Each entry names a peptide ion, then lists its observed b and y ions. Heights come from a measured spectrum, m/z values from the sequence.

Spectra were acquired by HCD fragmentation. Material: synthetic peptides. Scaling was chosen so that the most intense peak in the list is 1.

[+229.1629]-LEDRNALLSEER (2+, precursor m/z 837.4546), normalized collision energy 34
175.119 ; intensité 1.00 "y1+" / 304.162 ; intensité 0.88 "y2+" / 343.254 ; intensité 0.26 "b1+" / 433.204 ; intensité 0.05 "y3+" / 464.756 ; intensité 0.05 "b6++" /
472.297 ; intensité 0.27 "b2+" / 520.236 ; intensité 0.11 "y4+" / 521.298 ; intensité 0.07 "b7++" / 544.296 ; intensité 0.29 "y9++" / 577.840 ; intensité 0.07 "b8++" /
587.324 ; intensité 0.47 "b3+" / 601.810 ; intensité 0.16 "y10++" / 621.356 ; intensité 0.05 "b9++" / 633.320 ; intensité 0.09 "y5+" / 666.331 ; intensité 0.02 "y11++" /
685.878 ; intensité 0.09 "b10++" / 743.425 ; intensité 0.09 "b4+" / 746.404 ; intensité 0.09 "y6+" / 750.399 ; intensité 0.11 "b11++" / 817.441 ; intensité 0.14 "y7+" /
857.468 ; intensité 0.04 "b5+" / 928.505 ; intensité 0.03 "b6+" / 931.484 ; intensité 0.25 "y8+" / 1041.589 ; intensité 0.06 "b7+" / 1087.585 ; intensité 0.08 "y9+" /
1154.673 ; intensité 0.04 "b8+" / 1241.705 ; intensité 0.03 "b9+" / 1370.748 ; intensité 0.12 "b10+" / 1499.790 ; intensité 0.20 "b11+"

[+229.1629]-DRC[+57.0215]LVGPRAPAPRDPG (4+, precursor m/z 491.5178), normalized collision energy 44
173.092 ; intensité 0.63 "y2+" / 251.153 ; intensité 0.36 "b2++" / 271.140 ; intensité 0.03 "y5++" / 288.119 ; intensité 0.10 "y3+" / 331.168 ; intensité 0.23 "b3++" /
345.197 ; intensité 0.38 "b1+" / 355.185 ; intensité 0.03 "y7++" / 387.710 ; intensité 0.28 "b4++" / 395.224 ; intensité 0.53 "b8+++" / 418.903 ; intensité 0.10 "b9+++" /
437.244 ; intensité 0.29 "b5++" / 444.220 ; intensité 0.05 "y4+" / 451.254 ; intensité 0.15 "b10+++" / 465.755 ; intensité 1.00 "b6++" / 474.933 ; intensité 0.33 "b11+++" /
501.298 ; intensité 0.21 "b2+" / 507.284 ; intensité 0.12 "b12+++" / 514.281 ; intensité 0.09 "b7++" / 517.281 ; intensité 0.09 "y10++" / 540.291 ; intensité 0.08 "y15+++" /
541.273 ; intensité 0.63 "y5+" / 545.791 ; intensité 0.42 "y11++" / 595.325 ; intensité 0.26 "y12++" / 612.310 ; intensité 0.26 "y6+" / 651.867 ; intensité 0.11 "y13++" /
709.363 ; intensité 0.61 "y7+" / 711.896 ; intensité 0.11 "b11++" / 731.883 ; intensité 0.07 "y14++" / 760.422 ; intensité 0.05 "b12++" / 774.413 ; intensité 0.08 "b4+" /
780.400 ; intensité 0.20 "y8+" / 873.481 ; intensité 0.04 "b5+" / 930.503 ; intensité 0.04 "b6+"

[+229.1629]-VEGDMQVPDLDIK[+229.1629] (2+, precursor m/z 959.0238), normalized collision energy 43
329.239 ; intensité 0.47 "b1+" / 376.276 ; intensité 0.61 "y1+" / 458.281 ; intensité 0.37 "b2+" / 489.360 ; intensité 0.74 "y2+" / 515.303 ; intensité 0.09 "b3+" /
604.387 ; intensité 0.10 "y3+" / 630.330 ; intensité 1.00 "b4+" / 717.471 ; intensité 0.14 "y4+" / 761.370 ; intensité 0.30 "b5+" / 832.498 ; intensité 0.02 "y5+" /
889.429 ; intensité 0.45 "b6+" / 929.551 ; intensité 0.18 "y6+" / 988.497 ; intensité 0.07 "b7+" / 1028.619 ; intensité 0.02 "y7+" / 1200.577 ; intensité 0.02 "b9+"

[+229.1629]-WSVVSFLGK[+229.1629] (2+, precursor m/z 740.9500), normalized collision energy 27
376.276 ; intensité 0.25 "y1+" / 416.250 ; intensité 1.00 "b1+" / 433.297 ; intensité 0.94 "y2+" / 503.282 ; intensité 0.41 "b2+" / 546.381 ; intensité 0.34 "y3+" /
602.350 ; intensité 0.69 "b3+" / 693.450 ; intensité 0.25 "y4+" / 701.418 ; intensité 0.55 "b4+" / 780.482 ; intensité 0.56 "y5+" / 788.450 ; intensité 0.18 "b5+" /
879.550 ; intensité 0.32 "y6+" / 935.519 ; intensité 0.11 "b6+" / 978.619 ; intensité 0.11 "y7+" / 1048.603 ; intensité 0.15 "b7+" / 1065.651 ; intensité 0.28 "y8+" /
1105.624 ; intensité 0.05 "b8+"

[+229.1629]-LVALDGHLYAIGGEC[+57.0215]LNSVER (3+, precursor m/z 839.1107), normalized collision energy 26
175.119 ; intensité 0.04 "y1+" / 343.254 ; intensité 0.03 "b1+" / 468.279 ; intensité 0.76 "b7++" / 524.821 ; intensité 0.67 "b8++" / 604.305 ; intensité 0.04 "y5+" /
606.353 ; intensité 0.58 "b9++" / 641.871 ; intensité 1.00 "b10++" / 698.414 ; intensité 0.38 "b11++" / 717.389 ; intensité 0.03 "y6+" / 726.924 ; intensité 0.16 "b12++" /
741.471 ; intensité 0.09 "b5+" / 755.435 ; intensité 0.03 "b13++" / 798.492 ; intensité 0.09 "b6+" / 819.956 ; intensité 0.06 "b14++" / 877.420 ; intensité 0.06 "y7+" /
887.931 ; intensité 0.07 "y16++" / 935.551 ; intensité 0.06 "b7+" / 1006.462 ; intensité 0.04 "y8+" / 1063.484 ; intensité 0.16 "y9+" / 1120.505 ; intensité 0.45 "y10+" /
1233.589 ; intensité 0.20 "y11+" / 1304.626 ; intensité 0.12 "y12+" / 1467.690 ; intensité 0.12 "y13+"

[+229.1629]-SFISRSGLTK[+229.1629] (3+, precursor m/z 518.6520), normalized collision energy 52
317.202 ; intensité 0.88 "b1+" / 376.276 ; intensité 0.47 "y1+" / 410.748 ; intensité 0.06 "b5++" / 464.271 ; intensité 1.00 "b2+" / 477.323 ; intensité 0.49 "y2+" /
482.774 ; intensité 0.02 "b7++" / 489.301 ; intensité 0.03 "y7++" / 539.316 ; intensité 0.01 "b8++" / 545.843 ; intensité 0.01 "y8++" / 577.355 ; intensité 0.35 "b3+" /
590.407 ; intensité 0.05 "y3+" / 647.429 ; intensité 0.09 "y4+" / 664.387 ; intensité 0.11 "b4+" / 734.461 ; intensité 0.11 "y5+" / 1178.673 ; intensité 0.01 "b9+"

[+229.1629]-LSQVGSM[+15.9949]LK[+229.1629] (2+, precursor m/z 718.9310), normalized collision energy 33
343.254 ; intensité 1.00 "b1+" / 376.276 ; intensité 0.66 "y1+" / 430.286 ; intensité 0.39 "b2+" / 489.360 ; intensité 0.24 "y2+" / 558.345 ; intensité 0.65 "b3+" /
636.395 ; intensité 0.05 "y3+" / 657.413 ; intensité 0.59 "b4+" / 714.435 ; intensité 0.16 "b5+" / 723.427 ; intensité 0.07 "y4+" / 780.449 ; intensité 0.29 "y5+" /
801.467 ; intensité 0.13 "b6+" / 879.517 ; intensité 0.11 "y6+" / 948.502 ; intensité 0.06 "b7+" / 1007.576 ; intensité 0.03 "y7+" / 1061.586 ; intensité 0.05 "b8+" /
1094.608 ; intensité 0.20 "y8+"

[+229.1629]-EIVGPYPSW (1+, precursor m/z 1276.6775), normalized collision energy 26
292.129 ; intensité 0.01 "y2+" / 359.213 ; intensité 0.12 "b1+" / 389.182 ; intensité 0.22 "y3+" / 472.297 ; intensité 0.33 "b2+" / 552.245 ; intensité 0.02 "y4+" /
571.365 ; intensité 0.89 "b3+" / 628.387 ; intensité 0.42 "b4+" / 649.298 ; intensité 0.08 "y5+" / 706.320 ; intensité 0.16 "y6+" / 725.440 ; intensité 0.06 "b5+" /
805.388 ; intensité 0.16 "y7+" / 888.503 ; intensité 1.00 "b6+" / 918.472 ; intensité 0.08 "y8+" / 985.556 ; intensité 0.03 "b7+" / 1072.588 ; intensité 0.29 "b8+"